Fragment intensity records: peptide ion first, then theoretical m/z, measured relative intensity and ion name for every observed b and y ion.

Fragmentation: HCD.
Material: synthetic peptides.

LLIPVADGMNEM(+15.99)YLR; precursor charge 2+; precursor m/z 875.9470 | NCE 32
175.119 11 y1
227.175 100 b2
288.203 4 y2
340.259 5 b3
437.312 2 b4
451.266 5 y3
572.742 1 y9 2+
598.302 6 y4
608.260 2 y10 2+
706.321 50 y12 2+
727.344 4 y5
762.863 4 y13 2+
841.387 12 y6
972.428 5 y7
1029.449 24 y8
1144.476 22 y9
1215.513 47 y10
1314.582 10 y11
1411.634 47 y12

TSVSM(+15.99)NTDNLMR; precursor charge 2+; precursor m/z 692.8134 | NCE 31
175.119 35 y1
189.087 37 b2
306.159 18 y2
375.187 7 b4
419.243 9 y3
505.723 6 y8 2+
533.286 31 y4
549.239 14 y9 2+
648.313 37 y5
749.361 33 y6
863.404 78 y7
1010.439 38 y8
1079.467 11 b10
1097.471 100 y9
1196.540 13 y10

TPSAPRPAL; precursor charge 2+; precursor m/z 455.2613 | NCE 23
199.108 29 b2
277.176 12 y5 2+
286.140 6 b3
357.177 18 b4
389.714 3 b8 2+
404.737 100 y8 2+
553.346 62 y5
624.383 15 y6
711.415 71 y7
808.468 6 y8